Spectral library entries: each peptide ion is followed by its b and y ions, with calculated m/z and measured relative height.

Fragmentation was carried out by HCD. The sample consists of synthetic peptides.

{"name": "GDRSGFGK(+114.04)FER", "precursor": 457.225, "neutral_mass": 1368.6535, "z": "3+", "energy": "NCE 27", "x": [175.119, 226.119, 304.162, 329.157, 347.188, 375.698, 416.189, 449.233, 451.230, 460.223, 473.210, 533.757, 599.310, 620.279, 656.823, 677.300, 693.368, 750.389, 919.438], "rel_int": [13, 3, 18, 3, 23, 14, 3, 3, 100, 15, 13, 3, 3, 25, 10, 15, 11, 11, 1], "ion": ["y1+", "y3++", "y2+", "b3+", "y4++", "y5++", "b4+", "y6++", "y3+", "b8++", "b5+", "b9++", "y9++", "b6+", "y10++", "b7+", "y4+", "y5+", "b8+"]}

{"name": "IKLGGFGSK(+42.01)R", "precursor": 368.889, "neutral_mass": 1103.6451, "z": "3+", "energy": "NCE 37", "x": [173.116, 175.119, 216.632, 242.186, 345.224, 432.257, 469.313, 489.278, 496.288, 636.346, 693.368, 750.389, 863.473], "rel_int": [1, 39, 13, 5, 30, 35, 3, 100, 2, 6, 8, 45, 17], "ion": ["y2++", "y1+", "y3++", "b2+", "y2+", "y3+", "b5+", "y4+", "y9++", "y5+", "y6+", "y7+", "y8+"]}

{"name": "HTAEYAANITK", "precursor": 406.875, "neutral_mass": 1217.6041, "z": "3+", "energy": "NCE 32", "x": [147.113, 239.114, 248.160, 310.151, 361.245, 439.194, 475.287, 546.325, 602.257, 617.362, 673.294], "rel_int": [44, 66, 68, 19, 15, 100, 30, 72, 54, 38, 12], "ion": ["y1+", "b2+", "y2+", "b3+", "y3+", "b4+", "y4+", "y5+", "b5+", "y6+", "b6+"]}

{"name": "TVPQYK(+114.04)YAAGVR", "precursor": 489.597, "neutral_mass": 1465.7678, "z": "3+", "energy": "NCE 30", "x": [175.119, 201.123, 331.209, 402.246, 439.746, 473.283, 521.277, 585.307, 633.833, 636.346, 878.484, 1041.548, 1169.606], "rel_int": [7, 19, 14, 28, 3, 24, 5, 2, 100, 28, 11, 31, 4], "ion": ["y1+", "b2+", "y3+", "y4+", "y7++", "y5+", "y8++", "y9++", "y10++", "y6+", "y7+", "y8+", "y9+"]}

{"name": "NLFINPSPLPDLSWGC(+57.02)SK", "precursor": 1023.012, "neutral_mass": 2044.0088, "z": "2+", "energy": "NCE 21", "x": [228.134, 375.203, 451.197, 488.287, 602.330, 637.276, 722.350, 724.308, 779.372, 786.414, 835.914, 909.448, 996.551, 1049.472, 1259.609, 1346.641, 1443.694, 1557.737, 1670.821], "rel_int": [12, 76, 12, 41, 53, 6, 12, 12, 24, 12, 12, 24, 12, 35, 29, 6, 100, 47, 12], "ion": ["b2+", "b3+", "y4+", "b4+", "b5+", "y5+", "y13++", "y6+", "y14++", "b7+", "y15++", "y16++", "b9+", "y9+", "y11+", "y12+", "y13+", "y14+", "y15+"]}

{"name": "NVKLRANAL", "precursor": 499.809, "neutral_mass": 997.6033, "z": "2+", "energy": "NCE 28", "x": [132.102, 203.139, 214.119, 342.214, 393.253, 398.743, 434.262, 442.787, 455.298, 544.320, 611.399, 657.404, 682.436, 785.499, 796.479, 867.516, 884.568], "rel_int": [4, 5, 20, 1, 46, 9, 14, 18, 3, 14, 3, 48, 2, 100, 4, 3, 3], "ion": ["y1+", "y2+", "b2+", "b3+", "y7++", "b7++", "b8++", "y8++", "b4+", "y5+", "b5+", "y6+", "b6+", "y7+", "b7+", "b8+", "y8+"]}

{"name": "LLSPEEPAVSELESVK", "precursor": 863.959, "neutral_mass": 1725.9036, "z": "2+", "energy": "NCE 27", "x": [147.113, 227.175, 246.181, 314.207, 333.213, 462.256, 529.790, 540.303, 575.340, 594.311, 669.345, 704.383, 707.359, 750.875, 791.415, 890.483, 961.520, 1058.573, 1187.615, 1316.658, 1413.711, 1500.743], "rel_int": [2, 18, 1, 11, 4, 2, 8, 1, 3, 3, 7, 2, 100, 54, 15, 5, 4, 71, 14, 6, 19, 11], "ion": ["y1+", "b2+", "y2+", "b3+", "y3+", "y4+", "y10++", "b5+", "y5+", "y11++", "b6+", "y6+", "y13++", "y14++", "y7+", "y8+", "y9+", "y10+", "y11+", "y12+", "y13+", "y14+"]}

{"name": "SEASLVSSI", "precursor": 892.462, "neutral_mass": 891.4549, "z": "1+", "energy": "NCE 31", "x": [132.102, 217.082, 219.134, 288.119, 306.166, 375.151, 405.234, 488.235, 518.318, 587.304, 605.350, 674.336], "rel_int": [4, 75, 25, 100, 20, 80, 11, 89, 4, 32, 4, 11], "ion": ["y1+", "b2+", "y2+", "b3+", "y3+", "b4+", "y4+", "b5+", "y5+", "b6+", "y6+", "b7+"]}

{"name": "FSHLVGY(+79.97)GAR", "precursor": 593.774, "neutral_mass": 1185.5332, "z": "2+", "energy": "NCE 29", "x": [175.119, 235.108, 303.178, 372.167, 476.724, 485.251, 520.240, 546.207, 584.319, 603.229, 702.297, 815.381, 884.370, 952.440, 1012.429], "rel_int": [19, 1, 2, 49, 100, 30, 28, 5, 16, 73, 98, 69, 1, 6, 1], "ion": ["y1+", "b2+", "y3+", "b3+", "y8++", "b4+", "y9++", "y4+", "b5+", "y5+", "y6+", "y7+", "b7+", "y8+", "b9+"]}

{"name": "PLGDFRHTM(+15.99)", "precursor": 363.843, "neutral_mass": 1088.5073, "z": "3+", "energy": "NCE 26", "x": [166.053, 211.144, 267.101, 268.166, 343.685, 354.168, 383.193, 404.160, 411.682, 412.214, 440.193, 462.738, 496.735, 686.362, 707.329, 822.356, 879.378], "rel_int": [28, 18, 20, 6, 4, 100, 50, 3, 4, 15, 50, 5, 63, 2, 2, 2, 4], "ion": ["y1+", "b2+", "y2+", "b3+", "b6++", "y5++", "b4+", "y3+", "y6++", "b7++", "y7++", "b8++", "y8++", "b6+", "y5+", "y6+", "y7+"]}